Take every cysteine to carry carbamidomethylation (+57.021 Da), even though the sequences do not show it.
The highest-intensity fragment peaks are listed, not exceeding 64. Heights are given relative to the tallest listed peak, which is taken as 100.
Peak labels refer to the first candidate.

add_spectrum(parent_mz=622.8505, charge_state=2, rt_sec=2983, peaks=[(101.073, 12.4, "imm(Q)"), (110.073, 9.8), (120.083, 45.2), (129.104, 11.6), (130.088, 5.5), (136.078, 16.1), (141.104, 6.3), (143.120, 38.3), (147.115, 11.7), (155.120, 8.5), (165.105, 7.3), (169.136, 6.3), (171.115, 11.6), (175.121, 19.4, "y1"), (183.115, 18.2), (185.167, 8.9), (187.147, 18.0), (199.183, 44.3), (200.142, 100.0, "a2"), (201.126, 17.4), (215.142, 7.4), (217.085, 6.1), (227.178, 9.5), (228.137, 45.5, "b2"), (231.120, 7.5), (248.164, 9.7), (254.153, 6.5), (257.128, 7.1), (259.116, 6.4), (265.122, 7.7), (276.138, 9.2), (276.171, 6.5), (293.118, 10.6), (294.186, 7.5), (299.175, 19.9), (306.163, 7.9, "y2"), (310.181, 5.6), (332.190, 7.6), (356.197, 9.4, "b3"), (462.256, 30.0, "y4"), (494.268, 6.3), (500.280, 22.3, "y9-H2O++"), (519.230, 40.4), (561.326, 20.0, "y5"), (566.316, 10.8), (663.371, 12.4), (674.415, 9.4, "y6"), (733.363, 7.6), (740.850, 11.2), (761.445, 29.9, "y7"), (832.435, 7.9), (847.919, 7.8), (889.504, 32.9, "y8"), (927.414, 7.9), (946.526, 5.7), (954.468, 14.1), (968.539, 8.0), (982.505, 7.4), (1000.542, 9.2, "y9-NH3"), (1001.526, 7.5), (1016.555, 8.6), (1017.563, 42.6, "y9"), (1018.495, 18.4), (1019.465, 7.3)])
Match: NIQQSLVGVMR
Conf.: high, 99%
Modifications: none
Chemical formula: C52H93N17O16S
Monoisotopic mass: 1243.6707 Da
Error: +12.6 ppm
Explained intensity: 39%
Backbone bonds with an ion: 8 of 10
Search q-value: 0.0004

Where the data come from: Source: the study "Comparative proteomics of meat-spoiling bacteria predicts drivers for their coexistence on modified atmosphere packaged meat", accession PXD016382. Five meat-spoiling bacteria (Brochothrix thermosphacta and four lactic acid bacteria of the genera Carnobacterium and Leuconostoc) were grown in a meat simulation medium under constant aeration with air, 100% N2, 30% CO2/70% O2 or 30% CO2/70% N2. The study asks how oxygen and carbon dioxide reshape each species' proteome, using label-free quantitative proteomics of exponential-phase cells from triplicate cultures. Conditions of this sample: material: bacterial cells; medium: meat simulation medium; time: exponential growth phase. The proteins had been digested by trypsin. MS2 spectra: HCD, acquired on Q Exactive HF-X.